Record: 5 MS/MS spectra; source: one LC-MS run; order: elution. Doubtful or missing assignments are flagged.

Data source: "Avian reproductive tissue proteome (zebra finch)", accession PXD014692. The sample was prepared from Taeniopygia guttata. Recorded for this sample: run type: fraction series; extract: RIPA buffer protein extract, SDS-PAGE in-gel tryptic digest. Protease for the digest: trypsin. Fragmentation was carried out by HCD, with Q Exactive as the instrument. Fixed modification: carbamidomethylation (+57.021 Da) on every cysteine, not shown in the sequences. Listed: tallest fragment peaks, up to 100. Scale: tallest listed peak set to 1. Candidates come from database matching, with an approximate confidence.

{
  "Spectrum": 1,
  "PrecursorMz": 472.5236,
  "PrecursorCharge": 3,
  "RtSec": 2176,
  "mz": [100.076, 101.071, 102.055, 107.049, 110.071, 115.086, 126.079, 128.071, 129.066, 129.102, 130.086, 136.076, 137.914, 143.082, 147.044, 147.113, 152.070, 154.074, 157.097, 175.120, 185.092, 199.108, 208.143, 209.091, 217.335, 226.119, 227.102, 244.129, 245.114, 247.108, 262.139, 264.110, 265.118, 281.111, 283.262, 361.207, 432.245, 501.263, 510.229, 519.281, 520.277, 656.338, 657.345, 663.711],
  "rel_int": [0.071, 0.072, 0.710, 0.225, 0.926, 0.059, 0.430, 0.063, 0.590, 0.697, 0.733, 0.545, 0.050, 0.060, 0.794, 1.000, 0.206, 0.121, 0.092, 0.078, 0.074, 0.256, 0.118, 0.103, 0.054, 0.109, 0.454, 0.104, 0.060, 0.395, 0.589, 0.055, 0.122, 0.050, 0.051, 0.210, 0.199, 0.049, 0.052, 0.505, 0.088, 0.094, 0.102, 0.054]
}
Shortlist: unidentified
Measured neutral mass: 1414.549 Da

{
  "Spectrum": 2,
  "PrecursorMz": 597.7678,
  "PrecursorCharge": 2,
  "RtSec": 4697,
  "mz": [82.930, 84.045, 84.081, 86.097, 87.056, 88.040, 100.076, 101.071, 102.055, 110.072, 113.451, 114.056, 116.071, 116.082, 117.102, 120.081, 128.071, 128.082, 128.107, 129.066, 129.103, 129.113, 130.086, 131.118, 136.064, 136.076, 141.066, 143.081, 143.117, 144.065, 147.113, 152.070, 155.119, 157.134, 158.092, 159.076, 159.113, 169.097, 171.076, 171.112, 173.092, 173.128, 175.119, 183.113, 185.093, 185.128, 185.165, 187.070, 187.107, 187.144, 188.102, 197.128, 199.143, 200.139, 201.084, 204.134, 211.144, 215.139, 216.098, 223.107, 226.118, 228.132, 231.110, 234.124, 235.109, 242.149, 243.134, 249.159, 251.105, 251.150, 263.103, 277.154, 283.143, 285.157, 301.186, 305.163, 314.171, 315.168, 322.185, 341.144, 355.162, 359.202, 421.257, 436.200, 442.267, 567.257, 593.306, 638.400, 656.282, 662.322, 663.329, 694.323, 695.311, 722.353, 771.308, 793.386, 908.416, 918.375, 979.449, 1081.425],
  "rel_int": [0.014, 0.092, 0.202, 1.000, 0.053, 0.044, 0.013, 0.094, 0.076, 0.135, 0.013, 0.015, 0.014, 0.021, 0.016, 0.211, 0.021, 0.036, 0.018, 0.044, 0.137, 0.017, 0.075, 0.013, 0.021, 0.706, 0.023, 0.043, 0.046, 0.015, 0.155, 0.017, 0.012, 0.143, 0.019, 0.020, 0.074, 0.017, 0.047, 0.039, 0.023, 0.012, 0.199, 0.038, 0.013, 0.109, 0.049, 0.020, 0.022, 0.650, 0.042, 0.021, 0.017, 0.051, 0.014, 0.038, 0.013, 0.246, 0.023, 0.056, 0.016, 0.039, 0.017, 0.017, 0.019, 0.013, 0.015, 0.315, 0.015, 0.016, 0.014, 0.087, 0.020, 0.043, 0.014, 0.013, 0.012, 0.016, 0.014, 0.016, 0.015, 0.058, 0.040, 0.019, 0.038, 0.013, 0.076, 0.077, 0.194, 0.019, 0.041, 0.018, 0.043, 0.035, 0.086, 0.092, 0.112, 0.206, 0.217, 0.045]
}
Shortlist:
- LYFDGYTCR [85%]
Modifications: only the fixed ones; Cleavages seen: 5 of 8; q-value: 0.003; Measured neutral mass: 1193.521 Da
Annotated peaks: 175.119 [y1] | 436.200 [y3] | 656.282 [y5] | 771.308 [y6] | 918.375 [y7] | 277.154 [b2] | 158.092 [y1-NH3] | 249.159 [a2] | 235.109 [int. FD-CO] | 263.103 [int. FD] | 86.097 [imm. L/I] | 88.040 [imm. D] | 120.081 [imm. F] | 129.113 [imm. R] | 136.076 [imm. Y]
Looks chimeric with: TLADAEGDVFR, 2+, precursor 597.30. Ions: 215.139 [b2] | 322.185 [y2] | 421.257 [y3] | 593.306 [y5] | 793.386 [y7] | 979.449 [y9]

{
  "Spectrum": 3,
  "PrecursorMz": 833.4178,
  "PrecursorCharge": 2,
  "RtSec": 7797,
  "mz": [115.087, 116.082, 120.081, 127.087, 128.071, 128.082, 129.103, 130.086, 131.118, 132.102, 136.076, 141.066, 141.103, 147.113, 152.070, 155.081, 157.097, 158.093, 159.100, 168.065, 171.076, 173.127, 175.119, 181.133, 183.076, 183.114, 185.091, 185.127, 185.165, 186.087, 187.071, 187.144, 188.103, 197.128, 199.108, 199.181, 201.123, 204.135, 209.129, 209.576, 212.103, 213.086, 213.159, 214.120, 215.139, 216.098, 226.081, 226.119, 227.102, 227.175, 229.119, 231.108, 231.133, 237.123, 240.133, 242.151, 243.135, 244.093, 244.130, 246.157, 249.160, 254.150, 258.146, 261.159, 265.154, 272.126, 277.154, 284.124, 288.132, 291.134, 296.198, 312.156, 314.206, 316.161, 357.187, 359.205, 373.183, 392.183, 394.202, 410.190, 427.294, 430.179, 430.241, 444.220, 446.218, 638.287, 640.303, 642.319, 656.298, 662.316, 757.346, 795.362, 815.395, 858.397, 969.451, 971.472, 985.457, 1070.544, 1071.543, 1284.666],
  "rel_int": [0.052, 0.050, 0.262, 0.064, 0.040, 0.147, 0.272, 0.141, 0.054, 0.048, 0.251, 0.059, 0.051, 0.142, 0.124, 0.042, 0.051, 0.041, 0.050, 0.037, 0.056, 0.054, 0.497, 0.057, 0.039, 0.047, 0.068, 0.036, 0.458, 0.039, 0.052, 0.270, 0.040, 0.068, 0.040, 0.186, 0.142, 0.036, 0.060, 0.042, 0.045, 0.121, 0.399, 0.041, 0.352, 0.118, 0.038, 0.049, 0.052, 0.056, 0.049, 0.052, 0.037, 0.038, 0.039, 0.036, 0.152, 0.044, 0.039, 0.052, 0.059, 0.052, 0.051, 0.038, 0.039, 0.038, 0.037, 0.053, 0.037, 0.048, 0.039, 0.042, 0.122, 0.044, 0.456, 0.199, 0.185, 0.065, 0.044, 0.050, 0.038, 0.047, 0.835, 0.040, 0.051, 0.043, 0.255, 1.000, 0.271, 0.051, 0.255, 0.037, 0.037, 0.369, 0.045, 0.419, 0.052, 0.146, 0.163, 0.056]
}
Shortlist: not identified
Measured neutral mass: 1664.821 Da

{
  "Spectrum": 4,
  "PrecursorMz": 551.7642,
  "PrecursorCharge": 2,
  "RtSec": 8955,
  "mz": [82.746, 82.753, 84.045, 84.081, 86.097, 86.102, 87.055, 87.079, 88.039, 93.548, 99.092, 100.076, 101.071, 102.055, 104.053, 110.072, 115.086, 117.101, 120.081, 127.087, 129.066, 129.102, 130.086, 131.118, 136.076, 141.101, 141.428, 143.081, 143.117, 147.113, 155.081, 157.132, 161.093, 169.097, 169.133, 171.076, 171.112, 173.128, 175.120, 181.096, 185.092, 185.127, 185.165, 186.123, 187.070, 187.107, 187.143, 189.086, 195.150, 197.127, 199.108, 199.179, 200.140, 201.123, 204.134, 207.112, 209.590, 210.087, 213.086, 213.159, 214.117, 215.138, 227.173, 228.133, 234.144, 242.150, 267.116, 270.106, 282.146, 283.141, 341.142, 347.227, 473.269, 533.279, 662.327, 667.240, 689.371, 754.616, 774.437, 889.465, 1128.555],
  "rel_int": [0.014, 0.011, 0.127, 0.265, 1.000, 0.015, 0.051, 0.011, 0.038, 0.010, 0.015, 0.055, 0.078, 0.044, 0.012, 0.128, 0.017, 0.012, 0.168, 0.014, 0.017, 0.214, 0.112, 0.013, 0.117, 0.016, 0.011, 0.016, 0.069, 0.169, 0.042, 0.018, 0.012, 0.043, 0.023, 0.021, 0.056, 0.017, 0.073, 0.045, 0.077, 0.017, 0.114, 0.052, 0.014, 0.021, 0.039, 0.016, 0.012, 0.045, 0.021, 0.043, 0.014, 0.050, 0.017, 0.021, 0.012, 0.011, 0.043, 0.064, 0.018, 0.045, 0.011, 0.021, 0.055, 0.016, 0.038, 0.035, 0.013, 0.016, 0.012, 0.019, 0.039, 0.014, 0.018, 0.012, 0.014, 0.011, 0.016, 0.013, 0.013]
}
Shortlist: unidentified
Measured neutral mass: 1101.514 Da

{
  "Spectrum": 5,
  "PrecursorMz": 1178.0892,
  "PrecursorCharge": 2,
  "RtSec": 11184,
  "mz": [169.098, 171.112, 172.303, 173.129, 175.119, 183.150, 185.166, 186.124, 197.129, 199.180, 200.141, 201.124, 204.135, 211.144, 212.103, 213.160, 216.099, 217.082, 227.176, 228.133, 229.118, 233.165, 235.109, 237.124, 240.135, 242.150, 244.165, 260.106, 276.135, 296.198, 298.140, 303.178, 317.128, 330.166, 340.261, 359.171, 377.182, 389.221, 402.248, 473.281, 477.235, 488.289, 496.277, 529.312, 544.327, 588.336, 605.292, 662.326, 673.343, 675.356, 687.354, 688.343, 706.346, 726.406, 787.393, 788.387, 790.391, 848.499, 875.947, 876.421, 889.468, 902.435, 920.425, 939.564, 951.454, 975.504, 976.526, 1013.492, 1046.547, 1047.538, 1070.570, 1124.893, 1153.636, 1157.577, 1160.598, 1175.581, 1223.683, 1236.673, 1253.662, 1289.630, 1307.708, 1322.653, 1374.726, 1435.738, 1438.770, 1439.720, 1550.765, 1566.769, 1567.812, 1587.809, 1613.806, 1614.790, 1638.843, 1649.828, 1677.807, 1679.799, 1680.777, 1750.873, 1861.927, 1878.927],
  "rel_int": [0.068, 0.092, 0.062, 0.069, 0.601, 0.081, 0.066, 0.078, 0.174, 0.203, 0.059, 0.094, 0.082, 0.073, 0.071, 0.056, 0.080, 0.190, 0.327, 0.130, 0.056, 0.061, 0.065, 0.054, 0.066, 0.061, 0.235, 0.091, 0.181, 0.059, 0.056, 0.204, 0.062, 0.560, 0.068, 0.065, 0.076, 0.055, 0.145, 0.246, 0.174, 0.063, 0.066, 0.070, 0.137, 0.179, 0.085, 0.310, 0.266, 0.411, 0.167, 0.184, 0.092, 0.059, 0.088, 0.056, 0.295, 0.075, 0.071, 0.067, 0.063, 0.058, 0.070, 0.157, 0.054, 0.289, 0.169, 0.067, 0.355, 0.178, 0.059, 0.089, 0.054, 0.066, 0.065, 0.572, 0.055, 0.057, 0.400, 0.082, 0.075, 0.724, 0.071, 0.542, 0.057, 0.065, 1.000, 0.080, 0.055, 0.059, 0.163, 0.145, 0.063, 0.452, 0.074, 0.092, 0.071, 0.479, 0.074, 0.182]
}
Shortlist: no reliable match
Measured neutral mass: 2354.164 Da